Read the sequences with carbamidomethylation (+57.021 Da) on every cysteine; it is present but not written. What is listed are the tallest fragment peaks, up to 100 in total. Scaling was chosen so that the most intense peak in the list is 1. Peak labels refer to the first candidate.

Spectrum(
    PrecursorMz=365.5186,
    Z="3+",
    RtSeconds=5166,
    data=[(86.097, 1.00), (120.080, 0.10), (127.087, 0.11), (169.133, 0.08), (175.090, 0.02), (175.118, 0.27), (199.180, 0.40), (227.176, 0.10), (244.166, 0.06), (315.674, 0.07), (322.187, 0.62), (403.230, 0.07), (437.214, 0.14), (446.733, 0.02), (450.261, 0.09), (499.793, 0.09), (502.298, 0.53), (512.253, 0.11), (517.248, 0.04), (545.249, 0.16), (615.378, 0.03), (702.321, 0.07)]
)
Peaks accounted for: immonium L/I 86.097, y2+ 322.187, y1+ 175.118, b5+ 545.249, y3+ 437.214, y8++ 512.253, immonium F 120.080, y7++ 446.733, a2+ 175.090
Leading candidate: AMRGELDFR
Reliability: very high
Chemical formula: C46H75N15O14S
Precursor error: +0.1 ppm
Matched intensity: 58%
Cleavages seen: 6 of 8
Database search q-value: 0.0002
Observed mass: 1093.534 Da
Order not shown by the fragments: R3-E5

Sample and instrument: The sample material stems from Pseudomonas putida KT2440. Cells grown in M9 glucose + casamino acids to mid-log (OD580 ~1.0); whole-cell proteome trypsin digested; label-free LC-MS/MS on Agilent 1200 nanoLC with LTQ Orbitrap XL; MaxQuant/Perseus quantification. Sample conditions: strain: PaW85 (KT2440 isogenic); material: whole cells; genotype: wild type; medium: M9 glucose + casamino acids; time: mid-log phase. Digestion was done with trypsin. Mass spectrometer used: LTQ Orbitrap XL.